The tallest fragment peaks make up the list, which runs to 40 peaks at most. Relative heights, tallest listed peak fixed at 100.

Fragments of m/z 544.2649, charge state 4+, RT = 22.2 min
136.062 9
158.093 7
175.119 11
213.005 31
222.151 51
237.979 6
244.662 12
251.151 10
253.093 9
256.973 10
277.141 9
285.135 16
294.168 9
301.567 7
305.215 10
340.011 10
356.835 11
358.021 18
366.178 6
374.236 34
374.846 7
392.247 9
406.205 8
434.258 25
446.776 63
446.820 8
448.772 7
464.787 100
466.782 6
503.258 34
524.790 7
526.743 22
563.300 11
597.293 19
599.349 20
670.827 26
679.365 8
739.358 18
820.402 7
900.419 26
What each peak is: 175.119 (y1 +R), 406.205 (y4 +SSG), 503.258 (y5 +P), 900.419 (y9), 597.293 (y11++ +HR), 670.827 (y12++ +F), 739.358 (y13++ +H), 158.093 (y1-NH3), 599.349 (b3-H3PO4), 305.215 (cleaved tag)
What it could be: {"(+304.21)-S(+79.97)PQHFHRPGNEPSSGR": "90%"}
Mods: a TMTpro tag on the N-terminus and phosphorylation on S1 | Molecular formula: C83[13C]7H138N29[15N]2O30P | Calculated monoisotopic mass: 2173.0139 Da | Precursor mass error: +7.6 ppm | Intensity explained: 25% | Cleavages seen: 7 of 15

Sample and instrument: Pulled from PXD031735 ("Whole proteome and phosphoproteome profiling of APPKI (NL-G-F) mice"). Source species: Mus musculus. Brain proteome and phosphoproteome of APP knock-in (NL-G-F) mice were profiled with TMT labelling and compared with wild type controls to understand molecular changes in amyloid pathology. Conditions of this sample: material: brain. The sample was digested using trypsin. Instrument and fragmentation method: Q Exactive HF, HCD.